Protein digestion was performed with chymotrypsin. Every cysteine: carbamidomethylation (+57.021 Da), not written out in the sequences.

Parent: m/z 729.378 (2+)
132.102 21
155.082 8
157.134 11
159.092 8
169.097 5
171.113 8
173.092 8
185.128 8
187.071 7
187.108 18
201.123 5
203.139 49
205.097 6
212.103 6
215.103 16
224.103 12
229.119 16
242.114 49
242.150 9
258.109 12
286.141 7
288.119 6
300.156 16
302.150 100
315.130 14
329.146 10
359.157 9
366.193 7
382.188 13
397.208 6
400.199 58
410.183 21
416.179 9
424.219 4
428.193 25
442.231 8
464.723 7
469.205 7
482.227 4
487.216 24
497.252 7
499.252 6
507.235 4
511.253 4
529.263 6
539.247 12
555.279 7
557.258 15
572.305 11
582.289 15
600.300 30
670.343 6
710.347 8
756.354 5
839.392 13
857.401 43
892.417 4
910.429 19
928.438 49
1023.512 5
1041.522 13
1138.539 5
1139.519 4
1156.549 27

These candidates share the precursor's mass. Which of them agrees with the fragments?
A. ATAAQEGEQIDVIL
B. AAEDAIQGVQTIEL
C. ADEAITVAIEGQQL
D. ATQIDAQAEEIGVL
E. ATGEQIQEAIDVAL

E

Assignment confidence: 99%
Ions assigned: {"y1+": 132.102, "b2-H2O+": 155.082, "b2+": 173.092, "y2-H2O+": 185.128, "y2+": 203.139, "b3-H2O+": 212.103, "int DVA": 286.141, "int TGE": 288.119, "int AID": 300.156, "int GEQ": 315.130, "int QEA": 329.146, "b4+": 359.157, "int TGEQ": 416.179, "int IQEA": 442.231, "b5-H2O+": 469.205, "b5+": 487.216, "int EQIQ": 499.252, "a6+": 572.305, "b6-H2O+": 582.289, "b6+": 600.300, "b7-H2O+": 710.347, "b8-H2O+": 839.392, "b8+": 857.401, "b9-H2O+": 910.429, "b9+": 928.438, "b10-H2O+": 1023.512, "b10+": 1041.522, "b11-H2O+": 1138.539, "b11-NH3+": 1139.519, "b11+": 1156.549}